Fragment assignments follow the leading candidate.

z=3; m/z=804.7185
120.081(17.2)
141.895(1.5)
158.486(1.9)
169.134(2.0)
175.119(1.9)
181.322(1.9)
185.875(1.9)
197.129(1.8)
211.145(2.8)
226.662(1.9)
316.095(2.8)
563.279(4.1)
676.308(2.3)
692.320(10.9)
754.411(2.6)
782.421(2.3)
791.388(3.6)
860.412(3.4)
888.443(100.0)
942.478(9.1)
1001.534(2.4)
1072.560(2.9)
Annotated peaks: 120.081 (immonium F); 169.134 (internal PV-28); 175.119 (y1); 197.129 (internal PV); 211.145 (internal LP); 563.279 (y5); 692.320 (y6); 791.388 (y7); 860.412 (b8); 888.443 (y8); 1001.534 (y9); 1072.560 (y10)
Possible identities:
  VDANTM(+15.99)IVMDSFALPVEGTETR, moderate
  VDANTMIVM(+15.99)DSFALPVEGTETR, very weak
Positional isomers that this scan does not fully resolve.
Neutral mass: 2411.134 Da

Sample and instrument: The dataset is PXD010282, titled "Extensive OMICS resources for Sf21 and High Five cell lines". The study's record names Spodoptera frugiperda and Trichoplusia ni. Sample conditions: strain: High Five; material: cells; extract: tryptic peptides, high pH reversed-phase prefractionated; method: MaxQuant Andromeda peak list, HCD FTMS. The peptides come from proteins digested with trypsin. Where isotope peaks gave a fragment's charge, it was converted to its singly charged m/z.